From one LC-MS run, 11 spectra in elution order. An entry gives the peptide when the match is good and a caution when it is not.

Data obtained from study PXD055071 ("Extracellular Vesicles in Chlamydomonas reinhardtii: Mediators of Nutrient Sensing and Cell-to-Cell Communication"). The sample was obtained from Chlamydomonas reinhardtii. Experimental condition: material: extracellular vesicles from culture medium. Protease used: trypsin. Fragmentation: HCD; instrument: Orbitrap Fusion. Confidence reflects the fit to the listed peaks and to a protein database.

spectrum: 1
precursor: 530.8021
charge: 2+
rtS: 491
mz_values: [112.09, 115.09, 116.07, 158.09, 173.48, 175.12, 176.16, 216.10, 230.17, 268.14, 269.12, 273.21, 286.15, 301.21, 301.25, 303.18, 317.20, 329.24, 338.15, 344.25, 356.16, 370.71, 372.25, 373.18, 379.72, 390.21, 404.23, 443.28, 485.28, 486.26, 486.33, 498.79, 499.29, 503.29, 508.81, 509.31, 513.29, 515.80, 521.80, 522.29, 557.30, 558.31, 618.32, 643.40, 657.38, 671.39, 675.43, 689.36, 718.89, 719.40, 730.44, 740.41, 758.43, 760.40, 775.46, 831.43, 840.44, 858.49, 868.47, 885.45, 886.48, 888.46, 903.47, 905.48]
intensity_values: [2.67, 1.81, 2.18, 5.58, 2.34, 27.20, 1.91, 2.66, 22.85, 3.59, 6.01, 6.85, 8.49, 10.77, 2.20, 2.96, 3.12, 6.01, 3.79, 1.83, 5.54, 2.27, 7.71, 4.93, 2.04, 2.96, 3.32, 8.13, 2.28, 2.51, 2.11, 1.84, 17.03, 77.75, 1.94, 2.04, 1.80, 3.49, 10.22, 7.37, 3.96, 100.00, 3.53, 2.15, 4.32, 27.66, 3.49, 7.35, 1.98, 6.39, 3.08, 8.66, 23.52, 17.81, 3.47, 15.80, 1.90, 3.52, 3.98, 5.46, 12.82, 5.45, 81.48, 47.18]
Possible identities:
1. (tmt)-AAADLSQR (almost certain, 98%)
Error: +2.0 ppm
Explained intensity: 59%
Fragment assignments: 112.09 imm(R-NH3), 158.09 y1-NH3, 175.12 y1, 216.10 int. SQ, 230.17 cleaved tag, 273.21 a1, 286.15 y2-NH3, 301.21 b1, 303.18 y2, 344.25 a2, 372.25 b2, 373.18 y3-NH3, 390.21 y3, 443.28 b3, 485.28 y4-H2O, 503.29 y4, 521.80 precursor-H2O²⁺, 522.29 precursor-NH3²⁺, 558.31 b4, 618.32 y5, 643.40 a5, 671.39 b5, 689.36 y6, 740.41 b6-H2O, 758.43 b6, 760.40 y7, 868.47 b7-H2O

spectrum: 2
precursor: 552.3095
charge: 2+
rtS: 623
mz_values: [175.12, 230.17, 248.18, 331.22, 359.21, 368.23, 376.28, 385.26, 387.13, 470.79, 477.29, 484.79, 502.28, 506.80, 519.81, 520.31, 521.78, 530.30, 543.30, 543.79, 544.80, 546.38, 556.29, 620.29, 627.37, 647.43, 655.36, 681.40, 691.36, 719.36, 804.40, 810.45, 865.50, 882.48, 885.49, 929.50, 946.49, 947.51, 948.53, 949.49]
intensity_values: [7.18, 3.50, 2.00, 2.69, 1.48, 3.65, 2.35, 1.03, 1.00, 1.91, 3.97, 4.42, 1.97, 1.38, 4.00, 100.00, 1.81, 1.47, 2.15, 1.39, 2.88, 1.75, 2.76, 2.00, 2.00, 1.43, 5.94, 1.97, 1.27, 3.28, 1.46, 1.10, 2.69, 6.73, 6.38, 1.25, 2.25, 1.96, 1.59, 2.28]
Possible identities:
1. (tmt)-EM(ox)NVPLR (about even, 45%)
Fragment assignments: 175.12 y1, 230.17 cleaved tag, 331.22 a1, 359.21 b1, 368.23 y3-NH3, 385.26 y3, 520.31 precursor-CH4SO²⁺, 543.30 precursor-H2O²⁺, 556.29 b3-CH4SO, 620.29 b3, 655.36 b4-CH4SO, 681.40 y6-CH4SO, 691.36 a4, 719.36 b4, 865.50 b6-CH4SO, 929.50 b6

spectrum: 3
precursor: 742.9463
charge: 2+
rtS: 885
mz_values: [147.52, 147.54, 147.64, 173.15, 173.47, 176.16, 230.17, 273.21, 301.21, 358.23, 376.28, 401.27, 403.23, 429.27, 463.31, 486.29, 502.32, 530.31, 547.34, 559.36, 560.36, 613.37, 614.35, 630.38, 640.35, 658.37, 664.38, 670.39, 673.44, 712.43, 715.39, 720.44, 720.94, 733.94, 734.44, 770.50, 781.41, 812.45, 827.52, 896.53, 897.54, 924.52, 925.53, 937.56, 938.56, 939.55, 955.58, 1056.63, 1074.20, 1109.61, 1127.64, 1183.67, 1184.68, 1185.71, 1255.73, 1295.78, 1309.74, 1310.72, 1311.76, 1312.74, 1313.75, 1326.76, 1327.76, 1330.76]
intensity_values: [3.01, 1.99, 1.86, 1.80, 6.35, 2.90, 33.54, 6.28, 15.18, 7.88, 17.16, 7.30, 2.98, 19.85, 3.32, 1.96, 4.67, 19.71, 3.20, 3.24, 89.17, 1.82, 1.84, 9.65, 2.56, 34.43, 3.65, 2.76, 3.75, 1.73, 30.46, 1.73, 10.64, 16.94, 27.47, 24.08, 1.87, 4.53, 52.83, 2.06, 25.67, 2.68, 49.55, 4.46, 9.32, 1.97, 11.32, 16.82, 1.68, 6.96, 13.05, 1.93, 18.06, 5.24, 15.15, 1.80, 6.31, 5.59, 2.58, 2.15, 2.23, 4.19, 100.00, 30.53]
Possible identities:
1. (tmt)-AGATQGPLPSK(tmt) (almost certain, 99%)
Error: +1.1 ppm
Explained intensity: 68%
Fragment assignments: 230.17 cleaved tag, 273.21 a1, 301.21 b1, 358.23 b2, 376.28 y1, 401.27 a3, 429.27 b3, 463.31 y2, 502.32 a4, 530.31 b4, 560.36 y3, 630.38 a5, 658.37 b5, 715.39 b6, 733.94 precursor-H2O²⁺, 734.44 precursor-NH3²⁺, 770.50 y5, 812.45 b7, 827.52 y6, 897.54 a8, 925.53 b8, 937.56 y7-H2O, 938.56 y7-NH3, 955.58 y7, 1056.63 y8, 1109.61 b10, 1184.68 y10

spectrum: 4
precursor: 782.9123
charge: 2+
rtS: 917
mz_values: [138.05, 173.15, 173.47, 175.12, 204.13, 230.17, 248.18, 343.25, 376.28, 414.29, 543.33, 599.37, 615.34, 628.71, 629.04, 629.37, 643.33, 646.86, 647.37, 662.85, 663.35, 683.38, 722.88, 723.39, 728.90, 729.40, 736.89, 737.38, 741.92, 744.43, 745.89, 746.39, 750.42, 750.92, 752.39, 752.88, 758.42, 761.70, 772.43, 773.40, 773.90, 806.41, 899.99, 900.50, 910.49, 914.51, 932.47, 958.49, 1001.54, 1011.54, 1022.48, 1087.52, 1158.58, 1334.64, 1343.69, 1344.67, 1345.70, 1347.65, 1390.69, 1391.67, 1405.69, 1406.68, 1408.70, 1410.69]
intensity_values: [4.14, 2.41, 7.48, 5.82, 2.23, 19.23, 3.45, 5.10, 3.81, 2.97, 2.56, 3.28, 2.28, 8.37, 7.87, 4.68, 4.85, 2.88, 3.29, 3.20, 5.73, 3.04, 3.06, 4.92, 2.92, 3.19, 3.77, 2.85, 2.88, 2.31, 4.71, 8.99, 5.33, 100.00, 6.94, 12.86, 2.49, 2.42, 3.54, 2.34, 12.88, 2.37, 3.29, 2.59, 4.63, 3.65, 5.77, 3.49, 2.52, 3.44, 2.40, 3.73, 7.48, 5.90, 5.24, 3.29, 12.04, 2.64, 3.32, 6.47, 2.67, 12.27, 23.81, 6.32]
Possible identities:
1. (tmt)-LAETQAASM(ox)IER (highly likely, 90%)
Error: -1.9 ppm
Explained intensity: 38%
Fragment assignments: 175.12 y1, 230.17 cleaved tag, 343.25 b1, 414.29 b2, 543.33 b3, 750.92 precursor-CH4SO²⁺, 772.43 b5, 773.90 precursor-H2O²⁺, 914.51 b7, 958.49 y9-CH4SO, 1001.54 b8, 1022.48 y9

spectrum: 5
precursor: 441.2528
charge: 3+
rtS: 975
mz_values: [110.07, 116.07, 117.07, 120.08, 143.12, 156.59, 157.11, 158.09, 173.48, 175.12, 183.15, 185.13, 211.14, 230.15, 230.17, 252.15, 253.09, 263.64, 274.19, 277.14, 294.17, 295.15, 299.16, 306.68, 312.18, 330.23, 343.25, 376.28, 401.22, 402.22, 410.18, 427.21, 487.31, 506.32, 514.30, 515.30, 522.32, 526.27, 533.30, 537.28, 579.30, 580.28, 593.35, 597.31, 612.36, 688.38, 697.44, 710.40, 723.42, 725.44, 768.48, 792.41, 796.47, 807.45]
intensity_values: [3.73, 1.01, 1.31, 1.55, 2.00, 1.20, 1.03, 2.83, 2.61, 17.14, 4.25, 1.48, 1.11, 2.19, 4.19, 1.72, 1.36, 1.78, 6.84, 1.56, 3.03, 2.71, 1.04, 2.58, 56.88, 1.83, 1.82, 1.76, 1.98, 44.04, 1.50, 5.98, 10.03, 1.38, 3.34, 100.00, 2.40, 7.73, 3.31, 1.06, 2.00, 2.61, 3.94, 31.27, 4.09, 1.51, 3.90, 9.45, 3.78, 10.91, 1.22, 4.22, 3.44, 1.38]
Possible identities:
1. (tmt)-GDLPIAVDHR (almost certain, 99%)
Error: +1.0 ppm
Explained intensity: 86%
Fragment assignments: 110.07 imm(H), 156.59 y2²⁺, 157.11 y1-H2O, 158.09 y1-NH3, 175.12 y1, 183.15 int. LP-CO, 185.13 int. IA, 211.14 int. LP, 230.17 cleaved tag, 253.09 int. DH, 263.64 y4²⁺, 294.17 y2-H2O, 295.15 y2-NH3, 299.16 y5²⁺, 312.18 y2, 402.22 b2, 410.18 y3-NH3, 427.21 y3, 487.31 a3, 515.30 b3, 526.27 y4, 579.30 y5-H2O, 580.28 y5-NH3, 597.31 y5, 612.36 b4, 697.44 a5, 710.40 y6, 725.44 b5, 796.47 b6, 807.45 y7

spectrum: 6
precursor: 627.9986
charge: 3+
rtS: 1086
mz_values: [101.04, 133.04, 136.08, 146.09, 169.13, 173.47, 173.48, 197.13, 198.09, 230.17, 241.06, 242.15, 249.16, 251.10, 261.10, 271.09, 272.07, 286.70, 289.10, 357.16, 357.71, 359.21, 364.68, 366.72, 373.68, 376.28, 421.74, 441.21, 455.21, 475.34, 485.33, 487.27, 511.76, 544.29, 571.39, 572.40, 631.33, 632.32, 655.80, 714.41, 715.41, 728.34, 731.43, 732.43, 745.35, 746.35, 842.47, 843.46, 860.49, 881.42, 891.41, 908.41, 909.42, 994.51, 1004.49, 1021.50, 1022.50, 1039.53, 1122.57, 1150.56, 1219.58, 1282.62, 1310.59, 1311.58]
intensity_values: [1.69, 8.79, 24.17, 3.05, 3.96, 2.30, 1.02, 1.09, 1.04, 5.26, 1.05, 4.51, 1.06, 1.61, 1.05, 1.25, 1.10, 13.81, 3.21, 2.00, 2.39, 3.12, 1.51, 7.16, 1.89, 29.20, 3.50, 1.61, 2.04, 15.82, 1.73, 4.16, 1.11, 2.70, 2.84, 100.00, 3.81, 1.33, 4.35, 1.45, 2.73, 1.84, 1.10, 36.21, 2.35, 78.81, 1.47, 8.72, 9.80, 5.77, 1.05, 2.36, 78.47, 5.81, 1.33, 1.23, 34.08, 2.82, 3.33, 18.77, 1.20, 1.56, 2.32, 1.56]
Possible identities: no confident match

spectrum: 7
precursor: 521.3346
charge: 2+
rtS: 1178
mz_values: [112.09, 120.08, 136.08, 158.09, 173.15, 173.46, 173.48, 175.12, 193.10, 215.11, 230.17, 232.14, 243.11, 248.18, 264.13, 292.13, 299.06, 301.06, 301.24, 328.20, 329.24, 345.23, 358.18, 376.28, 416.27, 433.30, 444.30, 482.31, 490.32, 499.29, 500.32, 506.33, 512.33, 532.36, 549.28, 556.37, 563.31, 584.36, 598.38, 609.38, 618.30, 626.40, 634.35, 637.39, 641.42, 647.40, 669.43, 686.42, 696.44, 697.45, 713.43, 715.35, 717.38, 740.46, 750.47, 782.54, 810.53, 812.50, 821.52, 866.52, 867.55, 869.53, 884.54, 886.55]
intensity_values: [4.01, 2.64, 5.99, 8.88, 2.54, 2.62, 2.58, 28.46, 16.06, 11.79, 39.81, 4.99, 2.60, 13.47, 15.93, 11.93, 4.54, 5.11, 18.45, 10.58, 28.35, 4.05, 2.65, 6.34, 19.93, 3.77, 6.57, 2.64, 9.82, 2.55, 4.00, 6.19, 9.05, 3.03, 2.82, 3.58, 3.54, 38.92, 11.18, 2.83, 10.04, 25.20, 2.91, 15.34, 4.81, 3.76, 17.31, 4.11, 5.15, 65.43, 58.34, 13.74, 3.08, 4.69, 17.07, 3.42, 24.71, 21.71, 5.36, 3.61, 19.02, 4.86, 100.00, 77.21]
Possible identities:
1. (tmt)-VSPALLGR (highly likely, 90%)
Error: +0.1 ppm
Explained intensity: 48%
Fragment assignments: 112.09 imm(R-NH3), 158.09 y1-NH3, 175.12 y1, 215.11 y2-NH3, 230.17 cleaved tag, 232.14 y2, 301.24 a1, 328.20 y3-NH3, 329.24 b1, 345.23 y3, 416.27 b2, 512.33 precursor-H2O²⁺, 556.37 a4, 584.36 b4, 609.38 y6-NH3, 626.40 y6, 697.45 b5, 713.43 y7, 782.54 a6, 810.53 b6, 867.55 b7

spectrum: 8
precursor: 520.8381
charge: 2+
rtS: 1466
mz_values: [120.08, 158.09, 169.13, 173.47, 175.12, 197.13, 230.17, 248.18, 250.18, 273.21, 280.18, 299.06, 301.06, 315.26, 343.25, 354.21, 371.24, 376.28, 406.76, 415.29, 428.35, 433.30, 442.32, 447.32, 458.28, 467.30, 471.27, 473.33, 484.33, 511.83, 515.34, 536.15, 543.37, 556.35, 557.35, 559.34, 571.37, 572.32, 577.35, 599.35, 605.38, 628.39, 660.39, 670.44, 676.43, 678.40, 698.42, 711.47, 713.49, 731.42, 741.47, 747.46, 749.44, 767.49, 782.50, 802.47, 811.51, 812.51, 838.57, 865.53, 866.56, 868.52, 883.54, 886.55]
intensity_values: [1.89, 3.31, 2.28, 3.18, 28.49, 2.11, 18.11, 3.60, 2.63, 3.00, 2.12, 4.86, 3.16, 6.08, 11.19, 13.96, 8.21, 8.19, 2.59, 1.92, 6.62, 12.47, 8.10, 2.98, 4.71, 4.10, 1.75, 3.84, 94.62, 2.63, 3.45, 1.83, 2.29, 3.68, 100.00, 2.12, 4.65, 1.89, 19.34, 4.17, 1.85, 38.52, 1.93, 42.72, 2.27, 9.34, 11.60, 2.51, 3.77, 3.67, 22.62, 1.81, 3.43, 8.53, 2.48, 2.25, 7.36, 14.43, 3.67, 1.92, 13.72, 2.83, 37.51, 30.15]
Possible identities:
1. (tmt)-LVDLPVR (highly likely, 90%)
Error: +2.3 ppm
Explained intensity: 56%
Fragment assignments: 158.09 y1-NH3, 169.13 int. PV-CO, 175.12 y1, 197.13 int. PV, 230.17 cleaved tag, 315.26 a1, 343.25 b1, 354.21 y3-NH3, 371.24 y3, 442.32 b2, 467.30 y4-NH3, 484.33 y4, 511.83 precursor-H2O²⁺, 557.35 b3, 599.35 y5, 670.44 b4, 698.42 y6, 767.49 b5, 838.57 a6, 866.56 b6
Likely interfering peptide: (tmt)-VIYAAELTAQPR [z=3] - 471.27 y4, 572.32 y5, 605.38 b3, 676.43 b4, 747.46 b5

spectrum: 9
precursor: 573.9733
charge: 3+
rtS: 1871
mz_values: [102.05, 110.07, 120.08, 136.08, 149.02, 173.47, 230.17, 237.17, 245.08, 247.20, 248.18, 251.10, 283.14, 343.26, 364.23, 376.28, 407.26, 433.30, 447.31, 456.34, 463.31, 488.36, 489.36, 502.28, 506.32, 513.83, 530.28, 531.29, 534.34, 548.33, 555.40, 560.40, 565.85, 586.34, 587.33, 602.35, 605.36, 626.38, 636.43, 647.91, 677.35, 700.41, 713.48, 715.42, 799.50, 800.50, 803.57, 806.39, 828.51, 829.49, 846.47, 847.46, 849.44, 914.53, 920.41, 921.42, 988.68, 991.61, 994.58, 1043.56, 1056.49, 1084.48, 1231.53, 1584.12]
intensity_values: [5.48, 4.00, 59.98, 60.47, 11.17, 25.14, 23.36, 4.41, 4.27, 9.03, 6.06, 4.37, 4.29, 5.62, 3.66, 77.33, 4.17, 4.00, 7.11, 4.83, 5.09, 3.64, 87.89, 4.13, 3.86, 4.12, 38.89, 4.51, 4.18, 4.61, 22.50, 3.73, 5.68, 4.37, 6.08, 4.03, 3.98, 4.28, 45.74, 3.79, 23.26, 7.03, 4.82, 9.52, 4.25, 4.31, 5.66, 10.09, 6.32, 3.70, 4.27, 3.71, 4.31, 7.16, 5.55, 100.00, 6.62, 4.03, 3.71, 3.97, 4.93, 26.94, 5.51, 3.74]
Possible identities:
1. (tmt)-GNEFEDYFLK(tmt) (almost certain, 99%)
Error: +3.4 ppm
Explained intensity: 69%
Fragment assignments: 102.05 imm(E), 120.08 imm(F), 136.08 imm(Y), 230.17 cleaved tag, 245.08 int. ED, 376.28 y1, 489.36 y2, 502.28 a3, 530.28 b3, 636.43 y3, 677.35 b4, 799.50 y4, 800.50 y4 iso1, 806.39 b5, 914.53 y5, 921.42 b6, 1043.56 y6, 1056.49 a7, 1084.48 b7

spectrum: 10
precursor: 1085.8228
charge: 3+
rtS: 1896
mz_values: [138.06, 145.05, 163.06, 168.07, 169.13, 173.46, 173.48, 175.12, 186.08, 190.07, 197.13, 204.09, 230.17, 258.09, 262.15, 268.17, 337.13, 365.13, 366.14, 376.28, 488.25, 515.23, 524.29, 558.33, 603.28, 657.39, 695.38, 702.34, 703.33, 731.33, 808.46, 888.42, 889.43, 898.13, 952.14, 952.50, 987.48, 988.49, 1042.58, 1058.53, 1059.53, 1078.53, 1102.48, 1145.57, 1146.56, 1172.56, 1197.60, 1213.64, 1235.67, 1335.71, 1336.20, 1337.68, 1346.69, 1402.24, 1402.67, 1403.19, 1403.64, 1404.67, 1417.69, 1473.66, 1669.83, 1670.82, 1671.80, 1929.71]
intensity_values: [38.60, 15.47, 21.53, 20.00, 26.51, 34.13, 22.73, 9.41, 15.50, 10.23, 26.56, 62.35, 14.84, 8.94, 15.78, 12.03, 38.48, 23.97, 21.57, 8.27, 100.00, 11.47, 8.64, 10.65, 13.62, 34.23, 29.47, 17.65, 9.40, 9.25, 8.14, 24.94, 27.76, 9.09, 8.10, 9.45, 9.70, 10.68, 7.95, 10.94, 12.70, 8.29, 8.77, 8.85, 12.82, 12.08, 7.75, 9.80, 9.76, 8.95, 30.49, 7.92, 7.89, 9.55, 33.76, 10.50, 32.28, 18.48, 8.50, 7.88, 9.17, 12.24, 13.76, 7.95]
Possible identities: none found

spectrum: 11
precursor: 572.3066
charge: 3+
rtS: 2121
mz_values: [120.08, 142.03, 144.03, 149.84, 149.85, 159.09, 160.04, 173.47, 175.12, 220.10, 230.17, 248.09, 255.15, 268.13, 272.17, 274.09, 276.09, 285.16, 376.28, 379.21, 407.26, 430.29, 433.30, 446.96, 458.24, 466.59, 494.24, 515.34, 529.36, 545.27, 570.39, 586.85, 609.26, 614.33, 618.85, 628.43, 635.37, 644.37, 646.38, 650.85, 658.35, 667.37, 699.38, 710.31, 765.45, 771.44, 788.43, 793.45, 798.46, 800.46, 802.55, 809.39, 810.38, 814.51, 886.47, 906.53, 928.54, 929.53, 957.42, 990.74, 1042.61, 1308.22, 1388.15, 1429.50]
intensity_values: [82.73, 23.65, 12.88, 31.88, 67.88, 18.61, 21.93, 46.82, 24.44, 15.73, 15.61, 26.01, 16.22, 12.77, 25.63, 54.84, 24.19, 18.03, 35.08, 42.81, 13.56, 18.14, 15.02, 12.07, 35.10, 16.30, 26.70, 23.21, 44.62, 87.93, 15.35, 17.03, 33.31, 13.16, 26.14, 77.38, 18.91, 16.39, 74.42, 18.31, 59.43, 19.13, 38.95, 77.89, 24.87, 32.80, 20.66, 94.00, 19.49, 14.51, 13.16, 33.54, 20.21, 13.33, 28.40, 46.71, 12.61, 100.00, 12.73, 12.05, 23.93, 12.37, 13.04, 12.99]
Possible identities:
1. (tmt)-ALTMFLVTDDGFR (almost certain, 99%)
Error: +1.0 ppm
Explained intensity: 30%
Fragment assignments: 120.08 imm(F), 175.12 y1, 230.17 cleaved tag, 379.21 y3, 494.24 y4, 515.34 b3, 609.26 y5, 646.38 b4, 710.31 y6, 765.45 a5, 793.45 b5, 809.39 y7, 906.53 b6